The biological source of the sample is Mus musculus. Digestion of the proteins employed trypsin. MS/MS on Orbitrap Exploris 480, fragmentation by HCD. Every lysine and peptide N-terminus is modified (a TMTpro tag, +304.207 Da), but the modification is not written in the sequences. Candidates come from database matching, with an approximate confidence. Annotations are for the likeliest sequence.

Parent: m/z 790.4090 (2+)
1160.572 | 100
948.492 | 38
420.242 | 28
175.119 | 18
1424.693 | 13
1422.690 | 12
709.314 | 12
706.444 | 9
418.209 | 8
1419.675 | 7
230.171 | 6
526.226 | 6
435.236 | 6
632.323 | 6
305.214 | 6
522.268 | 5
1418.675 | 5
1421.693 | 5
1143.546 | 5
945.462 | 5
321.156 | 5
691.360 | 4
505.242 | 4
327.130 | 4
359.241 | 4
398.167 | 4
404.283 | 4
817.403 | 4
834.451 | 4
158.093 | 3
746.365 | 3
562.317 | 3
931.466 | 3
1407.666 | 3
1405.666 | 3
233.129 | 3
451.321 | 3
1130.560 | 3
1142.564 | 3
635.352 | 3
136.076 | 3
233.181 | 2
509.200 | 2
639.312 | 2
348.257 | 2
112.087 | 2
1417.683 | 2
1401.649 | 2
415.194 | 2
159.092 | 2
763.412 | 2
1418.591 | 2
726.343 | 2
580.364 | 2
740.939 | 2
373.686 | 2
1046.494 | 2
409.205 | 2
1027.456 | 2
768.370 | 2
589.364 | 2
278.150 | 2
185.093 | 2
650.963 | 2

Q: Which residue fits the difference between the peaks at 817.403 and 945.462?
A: Subtraction gives 128.059, which matches the residue mass of glutamine (Q) (128.059).

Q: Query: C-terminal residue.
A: The residue is arginine (R).

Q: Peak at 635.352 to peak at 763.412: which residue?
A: Gap: 128.060 | Match: glutamine (Q) | Residue mass: 128.059

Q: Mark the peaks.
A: 175.119 = y1, 435.236 = y3, 522.268 = y4, 635.352 = y5, 763.412 = y6, 834.451 = y7, 948.492 = y8, 1160.572 = y10, 420.242 = b1, 632.323 = b3, 746.365 = b4, 817.403 = b5, 945.462 = b6, 158.093 = y1-17, 321.156 = y2-17, 418.209 = y3-17, 505.242 = y4-17, 931.466 = y8-17, 1046.494 = y9-17, 1142.564 = y10-18, 1143.546 = y10-17, 185.093 = int(SP), 327.130 = int(PDN), 398.167 = int(PDNA), 526.226 = int(PDNAQ), 639.312 = int(PDNAQI), 112.087 = immonium R-17, 136.076 = immonium Y, 305.214 = cleaved tag

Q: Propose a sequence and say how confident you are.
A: DPDNAQISPYR - 0.99